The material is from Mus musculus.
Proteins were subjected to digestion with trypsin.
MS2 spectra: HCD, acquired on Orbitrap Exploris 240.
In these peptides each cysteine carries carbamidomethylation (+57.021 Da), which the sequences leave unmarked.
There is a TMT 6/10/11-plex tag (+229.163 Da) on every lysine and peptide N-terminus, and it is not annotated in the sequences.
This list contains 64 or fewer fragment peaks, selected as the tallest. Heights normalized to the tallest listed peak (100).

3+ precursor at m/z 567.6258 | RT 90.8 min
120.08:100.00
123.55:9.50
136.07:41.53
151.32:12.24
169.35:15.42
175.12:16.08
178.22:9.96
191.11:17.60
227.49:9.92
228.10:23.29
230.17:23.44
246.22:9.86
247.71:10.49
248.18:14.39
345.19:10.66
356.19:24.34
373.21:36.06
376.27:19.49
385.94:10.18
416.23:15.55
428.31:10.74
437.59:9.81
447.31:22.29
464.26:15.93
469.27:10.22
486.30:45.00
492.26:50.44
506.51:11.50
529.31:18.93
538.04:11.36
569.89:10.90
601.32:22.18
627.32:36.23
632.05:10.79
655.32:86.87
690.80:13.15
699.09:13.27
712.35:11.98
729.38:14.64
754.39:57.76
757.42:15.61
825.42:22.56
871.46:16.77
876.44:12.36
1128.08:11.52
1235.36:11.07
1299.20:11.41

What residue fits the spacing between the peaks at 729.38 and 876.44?
The observed gap, 147.06, agrees with the residue mass of phenylalanine (F), 147.07.

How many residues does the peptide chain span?
Its length is 12 residues.

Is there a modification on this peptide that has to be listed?
Nope.

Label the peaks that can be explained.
{"y1": 175.12, "y3": 373.21, "y4": 486.30, "y5": 601.32, "y6": 729.38, "y7": 876.44, "b1": 345.19, "b2": 492.26, "b3": 655.32, "b4": 754.39, "b5": 825.42, "y3-NH3": 356.19, "y4-NH3": 469.27, "y6-NH3": 712.35, "a2": 464.26, "a3": 627.32, "imm F": 120.08, "imm Y": 136.07, "cleaved tag": 230.17}

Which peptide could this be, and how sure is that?
DFYVAFQDLPTR
Conf.: confident
Competing matches: none